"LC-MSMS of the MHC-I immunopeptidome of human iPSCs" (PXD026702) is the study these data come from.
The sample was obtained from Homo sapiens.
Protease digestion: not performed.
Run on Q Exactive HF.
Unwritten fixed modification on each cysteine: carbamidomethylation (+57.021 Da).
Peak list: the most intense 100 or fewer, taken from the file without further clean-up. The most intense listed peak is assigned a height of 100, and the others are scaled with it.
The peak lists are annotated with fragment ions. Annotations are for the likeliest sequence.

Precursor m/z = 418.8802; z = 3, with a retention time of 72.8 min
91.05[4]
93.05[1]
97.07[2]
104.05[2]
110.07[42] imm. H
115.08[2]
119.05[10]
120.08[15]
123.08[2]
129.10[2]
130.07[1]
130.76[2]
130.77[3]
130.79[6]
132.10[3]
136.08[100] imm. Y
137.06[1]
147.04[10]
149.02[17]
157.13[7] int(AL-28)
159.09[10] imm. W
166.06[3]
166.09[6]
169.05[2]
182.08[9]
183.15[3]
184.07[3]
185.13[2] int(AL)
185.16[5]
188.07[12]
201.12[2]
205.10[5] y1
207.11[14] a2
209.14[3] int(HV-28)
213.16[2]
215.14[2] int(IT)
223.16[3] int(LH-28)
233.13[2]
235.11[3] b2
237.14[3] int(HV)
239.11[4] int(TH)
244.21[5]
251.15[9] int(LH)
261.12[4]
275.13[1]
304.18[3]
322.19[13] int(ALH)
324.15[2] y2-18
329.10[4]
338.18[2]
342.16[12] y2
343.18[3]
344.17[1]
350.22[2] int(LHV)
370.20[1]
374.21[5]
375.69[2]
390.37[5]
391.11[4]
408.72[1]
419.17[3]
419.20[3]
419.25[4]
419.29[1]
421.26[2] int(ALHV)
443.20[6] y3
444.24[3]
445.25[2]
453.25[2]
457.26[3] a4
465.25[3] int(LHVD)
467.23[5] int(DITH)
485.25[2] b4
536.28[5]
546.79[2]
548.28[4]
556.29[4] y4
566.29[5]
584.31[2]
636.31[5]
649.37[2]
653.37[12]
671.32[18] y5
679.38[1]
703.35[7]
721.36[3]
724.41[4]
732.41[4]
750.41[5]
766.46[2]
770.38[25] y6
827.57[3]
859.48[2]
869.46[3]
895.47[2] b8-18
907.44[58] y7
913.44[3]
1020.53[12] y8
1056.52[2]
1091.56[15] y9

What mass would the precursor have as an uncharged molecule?
Subtract 1.00728 from the m/z and multiply the result by 3: 1253.619 Da.

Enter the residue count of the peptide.
10 residues in total.

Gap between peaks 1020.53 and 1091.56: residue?
gap=71.03; residue=alanine (A); residue mass=71.04

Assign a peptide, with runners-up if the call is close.
YALHVDITHW
Certainty: near certain, 99%
Lower-ranked matches: nothing close

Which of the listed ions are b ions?
b2 and b4.

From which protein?
Dihydropyrimidinase-related protein 3 (DPYSL3, Q14195), residues 135 to 144.